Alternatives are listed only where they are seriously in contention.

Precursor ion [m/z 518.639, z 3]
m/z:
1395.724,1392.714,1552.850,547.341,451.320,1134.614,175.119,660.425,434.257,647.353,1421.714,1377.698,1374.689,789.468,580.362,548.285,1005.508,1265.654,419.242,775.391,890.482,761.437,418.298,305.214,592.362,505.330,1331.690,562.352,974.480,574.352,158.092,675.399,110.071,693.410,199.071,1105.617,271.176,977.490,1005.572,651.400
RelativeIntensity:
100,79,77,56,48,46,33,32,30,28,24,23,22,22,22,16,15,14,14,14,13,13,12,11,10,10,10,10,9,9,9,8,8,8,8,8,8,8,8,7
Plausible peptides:
1. (+304.21)-ELLENAEK(+304.21) (prob. 85%)
2. (+304.21)-EIIENAEK(+304.21) (prob. 15%)
The sequence fits with Ile and with Leu.
Modifications: a TMTpro tag on the N-terminus and a TMTpro tag on K8; Elemental formula: C56[13C]14H118N12[15N]4O22; Explained intensity: 26%; Backbone bonds with an ion: 7 of 7; Order not shown by the fragments: none
Interpreted peaks (best match): y1 (451.320) | y2 (580.362) | y3 (651.400) | b1 (434.257) | b2 (547.341) | b3 (660.425) | b4 (789.468) | y2-H2O (562.352) | tag ion (305.214)

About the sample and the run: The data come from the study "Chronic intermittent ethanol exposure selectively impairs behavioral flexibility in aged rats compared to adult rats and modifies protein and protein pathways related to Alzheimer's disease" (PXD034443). Taxon: Rattus norvegicus. Experimental condition: material: hippocampus; time: aged (70 weeks old at start); tmt mix: ethanol gavage and water gavage rats; fraction: 17. Cleaved with trypsin. Instrument = Q Exactive HF.